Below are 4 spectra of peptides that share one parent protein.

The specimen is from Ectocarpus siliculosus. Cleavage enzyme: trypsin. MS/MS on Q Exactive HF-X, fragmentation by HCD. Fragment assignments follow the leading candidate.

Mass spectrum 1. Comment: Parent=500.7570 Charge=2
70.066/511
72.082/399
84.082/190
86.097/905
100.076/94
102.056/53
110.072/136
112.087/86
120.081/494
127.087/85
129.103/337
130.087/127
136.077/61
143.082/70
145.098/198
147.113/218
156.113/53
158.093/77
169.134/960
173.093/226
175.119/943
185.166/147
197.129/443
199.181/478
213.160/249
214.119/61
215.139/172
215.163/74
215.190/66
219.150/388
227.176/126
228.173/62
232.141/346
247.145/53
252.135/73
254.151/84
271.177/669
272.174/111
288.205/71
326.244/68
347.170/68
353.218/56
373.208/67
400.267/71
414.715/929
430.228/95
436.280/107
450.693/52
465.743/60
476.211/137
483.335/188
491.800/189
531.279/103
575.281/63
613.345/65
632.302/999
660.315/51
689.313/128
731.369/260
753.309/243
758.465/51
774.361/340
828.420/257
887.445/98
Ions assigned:
70.066 → immonium P
72.082 → immonium V
102.056 → immonium E
112.087 → immonium R-NH3
145.098 → a2+
158.093 → y1-NH3+
173.093 → b2+
175.119 → y1+
232.141 → y2+
252.135 → b3-H2O+
254.151 → int PVG
347.170 → y3+
353.218 → int PVGV
414.715 → y8++
476.211 → y4+
575.281 → y5+
632.302 → y6+
731.369 → y7+
828.420 → y8+
Assignment: ATPVGVEDGR
Reliability: 0.99

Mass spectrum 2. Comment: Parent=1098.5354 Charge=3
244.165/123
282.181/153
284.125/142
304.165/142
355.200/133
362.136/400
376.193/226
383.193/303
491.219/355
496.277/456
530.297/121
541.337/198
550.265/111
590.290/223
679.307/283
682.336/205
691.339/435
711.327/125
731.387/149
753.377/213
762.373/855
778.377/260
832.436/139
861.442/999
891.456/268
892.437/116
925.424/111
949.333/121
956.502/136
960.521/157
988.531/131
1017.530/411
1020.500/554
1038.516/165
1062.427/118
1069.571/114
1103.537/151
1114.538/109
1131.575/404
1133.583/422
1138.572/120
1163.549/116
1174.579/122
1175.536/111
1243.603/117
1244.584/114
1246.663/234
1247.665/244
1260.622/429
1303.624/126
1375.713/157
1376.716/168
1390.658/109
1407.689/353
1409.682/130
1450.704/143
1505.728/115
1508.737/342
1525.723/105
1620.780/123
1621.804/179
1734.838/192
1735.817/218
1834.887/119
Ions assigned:
282.181 → int PAI
284.125 → int DPA
355.200 → a4+
376.193 → y3+
383.193 → b4+
491.219 → y4+
496.277 → b5+
590.290 → y5+
682.336 → b7+
691.339 → y6+
753.377 → b8+
762.373 → y7+
861.442 → y8+
925.424 → b10+
960.521 → y9+
1017.530 → y10+
1020.500 → y19++
1038.516 → b11+
1114.538 → y11-NH3+
1131.575 → y11+
1243.603 → y12-NH3+
1260.622 → y12+
1390.658 → y13-NH3+
1407.689 → y13+
1508.737 → y14+
1525.723 → b16+
1621.804 → y15+
Assignment: VDPAIGEAGDIDTSLAM[+15.9949]LTFENGVVATVDNSR
Reliability: 0.99

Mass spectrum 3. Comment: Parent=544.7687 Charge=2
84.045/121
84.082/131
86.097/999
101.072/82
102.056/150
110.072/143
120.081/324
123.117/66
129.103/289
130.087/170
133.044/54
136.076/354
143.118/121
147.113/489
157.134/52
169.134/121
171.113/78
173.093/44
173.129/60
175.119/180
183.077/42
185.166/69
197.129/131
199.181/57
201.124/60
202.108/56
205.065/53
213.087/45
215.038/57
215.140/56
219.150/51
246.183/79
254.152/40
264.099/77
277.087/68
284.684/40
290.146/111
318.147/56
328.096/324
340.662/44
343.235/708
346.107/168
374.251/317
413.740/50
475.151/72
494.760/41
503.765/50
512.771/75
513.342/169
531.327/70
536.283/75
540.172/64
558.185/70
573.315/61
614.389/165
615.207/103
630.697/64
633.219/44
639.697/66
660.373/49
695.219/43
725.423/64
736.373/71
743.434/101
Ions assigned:
84.045 → a1+
84.082 → immonium K-NH3
86.097 → immonium L/I
101.072 → immonium Q
102.056 → immonium E
129.103 → y1-H2O+
130.087 → y1-NH3+
143.118 → int GL-CO
147.113 → y1+
169.134 → int PV-CO
171.113 → int GL
197.129 → int PV
246.183 → y2+
277.087 → int M[+15.9949]E
328.096 → b3-H2O+
343.235 → y3+
346.107 → b3+
475.151 → b4+
512.771 → p-CH4SO++
513.342 → y5+
558.185 → b5-H2O+
614.389 → y6+
615.207 → b6-H2O+
633.219 → b6+
725.423 → y7-H2O+
743.434 → y7+
Assignment: [-17.0265]-QSM[+15.9949]ETGLPVK
Reliability: 0.99

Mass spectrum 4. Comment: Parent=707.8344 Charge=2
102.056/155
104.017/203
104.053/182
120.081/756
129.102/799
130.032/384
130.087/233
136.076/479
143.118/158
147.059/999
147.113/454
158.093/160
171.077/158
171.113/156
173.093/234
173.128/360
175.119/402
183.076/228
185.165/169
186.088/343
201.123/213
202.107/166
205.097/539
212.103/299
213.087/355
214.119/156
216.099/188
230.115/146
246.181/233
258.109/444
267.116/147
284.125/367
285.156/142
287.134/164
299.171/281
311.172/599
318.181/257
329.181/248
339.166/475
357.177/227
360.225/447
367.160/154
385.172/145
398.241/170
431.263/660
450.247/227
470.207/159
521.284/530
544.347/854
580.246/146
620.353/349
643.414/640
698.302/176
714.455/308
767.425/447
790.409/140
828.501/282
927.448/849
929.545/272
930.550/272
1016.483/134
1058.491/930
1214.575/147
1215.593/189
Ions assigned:
102.056 → a1+
104.053 → immonium M
120.081 → immonium F
158.093 → y1-NH3+
173.093 → a2+
175.119 → y1+
183.076 → b2-H2O+
230.115 → a3+
258.109 → b3+
318.181 → int FVA
329.181 → a4+
339.166 → b4-H2O+
357.177 → b4+
450.247 → y3+
470.207 → b5-H2O+
521.284 → y4+
620.353 → y5+
767.425 → y6+
927.448 → y7+
1058.491 → y8+
1214.575 → y10+
Assignment: EAGVMC[+57.0215]FVAFQR
Reliability: 0.99

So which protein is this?
Inositol 2-dehydrogenase (Esi_0022_0162, D8LIK6).

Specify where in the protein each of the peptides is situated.
EAGVMCFVAFQR (115-126), VDPAIGEAGDIDTSLAMLTFENGVVATVDNSR (202-233), ATPVGVEDGR (303-312), QSMETGLPVK (323-332).

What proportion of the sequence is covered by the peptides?
64 of its 337 residues (19%).